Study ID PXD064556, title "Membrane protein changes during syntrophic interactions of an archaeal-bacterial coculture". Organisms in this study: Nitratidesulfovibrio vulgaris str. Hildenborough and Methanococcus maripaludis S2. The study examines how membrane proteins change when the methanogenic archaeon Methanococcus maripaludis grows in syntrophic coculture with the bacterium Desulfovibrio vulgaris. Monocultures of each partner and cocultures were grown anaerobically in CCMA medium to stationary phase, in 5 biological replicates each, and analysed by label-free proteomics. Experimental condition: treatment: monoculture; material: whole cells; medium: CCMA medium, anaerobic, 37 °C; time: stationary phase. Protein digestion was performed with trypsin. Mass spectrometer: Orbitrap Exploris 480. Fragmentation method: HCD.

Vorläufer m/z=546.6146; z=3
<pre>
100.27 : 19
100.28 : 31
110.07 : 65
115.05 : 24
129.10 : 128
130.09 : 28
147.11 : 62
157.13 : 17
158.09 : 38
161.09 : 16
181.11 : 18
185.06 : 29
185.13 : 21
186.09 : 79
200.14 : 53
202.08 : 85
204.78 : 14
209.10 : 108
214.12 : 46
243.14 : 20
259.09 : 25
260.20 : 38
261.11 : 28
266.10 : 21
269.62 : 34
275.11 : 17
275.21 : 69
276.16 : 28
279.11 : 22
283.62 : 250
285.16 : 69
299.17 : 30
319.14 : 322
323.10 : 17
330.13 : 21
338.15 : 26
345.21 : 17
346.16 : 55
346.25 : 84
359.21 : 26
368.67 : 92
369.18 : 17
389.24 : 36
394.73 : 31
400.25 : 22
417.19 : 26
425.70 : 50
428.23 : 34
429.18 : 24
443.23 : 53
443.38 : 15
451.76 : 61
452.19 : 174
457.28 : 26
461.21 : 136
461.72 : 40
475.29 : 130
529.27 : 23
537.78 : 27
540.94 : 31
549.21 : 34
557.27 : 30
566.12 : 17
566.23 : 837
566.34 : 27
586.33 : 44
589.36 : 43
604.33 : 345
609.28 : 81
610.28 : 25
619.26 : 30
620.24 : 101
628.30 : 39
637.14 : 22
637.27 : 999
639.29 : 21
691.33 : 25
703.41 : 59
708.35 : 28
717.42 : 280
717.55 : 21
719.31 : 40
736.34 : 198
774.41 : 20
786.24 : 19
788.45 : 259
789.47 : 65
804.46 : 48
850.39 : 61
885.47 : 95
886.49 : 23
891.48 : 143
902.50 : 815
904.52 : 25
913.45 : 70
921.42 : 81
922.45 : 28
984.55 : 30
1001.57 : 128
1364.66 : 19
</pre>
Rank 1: HAENNAVNAIEEAKK
Estimated confidence: very strong, 99%
Molecular formula: C68H112N22O25; Precursor mass error: +3.1 ppm; Cleavages seen: 13 of 14; From protein: A1A0 ATPase, subunit H (atpH, Q6LYF3); Position in protein: 12-26; Protein's organism: Methanococcus maripaludis; Precursor neutral mass: 1636.822 Da; Stretches of unproven order: H1-A2
Matched peaks: 637.27: b6, 566.23: b5, 902.50: y8, 604.33: y5, 319.14: b6^2, 717.42: y6, 788.45: y7, 283.62: b5^2, 736.34: b7, 452.19: b4, 461.21: b9^2, 475.29: y4, 1001.57: y9, 129.10: y1-18, 209.10: b2, 620.24: b6-17, 885.47: y8-17, 368.67: b7^2, 346.25: y3, 921.42: b9, 186.09: internal-NA, 275.21: y2, 285.16: internal-NAV, 110.07: immonium H, 147.11: y1, 451.76: y8^2, 850.39: b8, 443.23: y8-17^2, 200.14: internal-AK, 425.70: b8^2, 214.12: internal-VN, 586.33: y5-18, 719.31: b7-17, 158.09: internal-NA-28, 549.21: b5-17, 540.94: precursor-17^3, 394.73: y7^2, 299.17: internal-NAI, 619.26: b6-18, 984.55: y9-17, 130.09: y1-17, 338.15: b3, 457.28: y4-18, 359.21: y6^2, 417.19: b8-17^2, 259.09: internal-EE, 185.13: internal-AI, 243.14: internal-IE, 181.11: a2, 157.13: internal-AI-28, 275.11: b5-17^2